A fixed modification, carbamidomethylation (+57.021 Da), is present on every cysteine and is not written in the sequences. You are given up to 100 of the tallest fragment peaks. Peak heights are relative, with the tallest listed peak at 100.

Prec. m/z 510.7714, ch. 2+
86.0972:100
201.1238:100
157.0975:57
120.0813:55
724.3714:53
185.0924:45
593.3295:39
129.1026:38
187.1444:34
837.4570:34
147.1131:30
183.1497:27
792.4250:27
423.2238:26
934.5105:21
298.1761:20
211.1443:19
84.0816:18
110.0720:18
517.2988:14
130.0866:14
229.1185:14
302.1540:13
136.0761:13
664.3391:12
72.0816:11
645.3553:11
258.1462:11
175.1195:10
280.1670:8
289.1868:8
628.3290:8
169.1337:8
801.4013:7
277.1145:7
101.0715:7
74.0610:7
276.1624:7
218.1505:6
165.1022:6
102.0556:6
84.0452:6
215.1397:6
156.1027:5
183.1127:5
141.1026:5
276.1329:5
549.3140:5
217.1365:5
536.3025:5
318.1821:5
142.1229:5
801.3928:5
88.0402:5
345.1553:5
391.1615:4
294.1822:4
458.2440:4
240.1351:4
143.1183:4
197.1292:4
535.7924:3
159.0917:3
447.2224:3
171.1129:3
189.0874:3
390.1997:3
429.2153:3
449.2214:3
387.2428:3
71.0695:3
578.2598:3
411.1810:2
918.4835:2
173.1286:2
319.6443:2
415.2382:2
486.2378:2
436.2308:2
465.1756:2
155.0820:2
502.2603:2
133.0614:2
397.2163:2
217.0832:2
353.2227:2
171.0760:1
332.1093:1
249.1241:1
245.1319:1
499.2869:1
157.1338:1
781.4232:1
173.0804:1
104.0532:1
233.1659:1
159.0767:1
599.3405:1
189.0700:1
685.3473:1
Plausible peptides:
  DIFQS(fo)IAAK (75%)
Fragment matches: 86.0972 is Imm-L/I, 201.1238 is a2, 120.0813 is Imm-F, 129.1026 is y1-H2O, 147.1131 is y1, 792.4250 is y7, 84.0816 is Imm-K-NH3, 517.2988 is y5, 130.0866 is y1-NH3, 229.1185 is b2, 645.3553 is y6, 289.1868 is y3, 628.3290 is y6-NH3, 101.0715 is Imm-Q, 218.1505 is y2, 84.0452 is Imm-Q-NH3, 88.0402 is a1, 391.1615 is internal-FQS(fo), 486.2378 is b4-H2O, 502.2603 is precursor-NH3(2+), 499.2869 is y5-H2O

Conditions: Sample species: Sordaria macrospora. Cleaved with trypsin. The instrument was Q Exactive HF. Multiply charged fragments may be listed at their singly charged m/z, since the data were charge-deconvoluted.